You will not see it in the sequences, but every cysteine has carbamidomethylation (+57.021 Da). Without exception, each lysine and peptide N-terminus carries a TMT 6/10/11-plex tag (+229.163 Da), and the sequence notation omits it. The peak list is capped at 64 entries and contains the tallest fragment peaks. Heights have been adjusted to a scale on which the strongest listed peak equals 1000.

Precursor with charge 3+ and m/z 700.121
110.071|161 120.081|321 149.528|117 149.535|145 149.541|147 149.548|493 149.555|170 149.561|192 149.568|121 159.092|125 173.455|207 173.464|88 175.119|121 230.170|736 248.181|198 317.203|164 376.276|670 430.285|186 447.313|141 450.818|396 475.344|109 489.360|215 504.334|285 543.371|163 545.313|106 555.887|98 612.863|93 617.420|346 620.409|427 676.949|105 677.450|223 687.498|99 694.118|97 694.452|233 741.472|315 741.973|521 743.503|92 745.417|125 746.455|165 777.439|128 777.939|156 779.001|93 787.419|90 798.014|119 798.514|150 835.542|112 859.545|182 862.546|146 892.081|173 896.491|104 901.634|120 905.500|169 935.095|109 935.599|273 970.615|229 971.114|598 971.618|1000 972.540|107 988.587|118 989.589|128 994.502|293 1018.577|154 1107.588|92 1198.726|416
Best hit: SLLKPLELELQK (0.99)
Mods: only the fixed ones
Formula: C89[13C]12H175N18[15N]3O25
Monoisotopic mass: 2097.3382 Da
Backbone bonds with an ion: 10 of 11
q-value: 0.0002
Protein: Glucoside xylosyltransferase 1 (GXYLT1, Q4G148)
Position in protein: 397-408
Taxon: Homo sapiens
Order taken from the database: P5-L6
Assignments: 230.170 = intact tag, 317.203 = b1, 376.276 = y1, 430.285 = b2, 450.818 = b4^2, 504.334 = y2, 543.371 = b3, 555.887 = b6^2, 617.420 = y3, 620.409 = b7^2, 676.949 = b8^2, 694.118 = prec-H2O^3, 694.452 = prec-H2O^3+i, 741.472 = b9^2, 741.973 = b9^2+i, 746.455 = y4, 798.014 = b10^2, 798.514 = b10^2+i, 859.545 = y5, 988.587 = y6, 989.589 = y6+i, 1198.726 = y8

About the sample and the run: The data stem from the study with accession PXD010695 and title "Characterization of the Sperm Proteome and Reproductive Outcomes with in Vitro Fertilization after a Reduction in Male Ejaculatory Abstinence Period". The specimen is from Homo sapiens. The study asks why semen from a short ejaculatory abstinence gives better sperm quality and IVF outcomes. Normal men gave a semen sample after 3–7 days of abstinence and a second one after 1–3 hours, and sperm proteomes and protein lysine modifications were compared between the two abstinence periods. The sample: material: sperm from semen; clinical group: normal. Protease used: trypsin. Acquired on Orbitrap Fusion with HCD.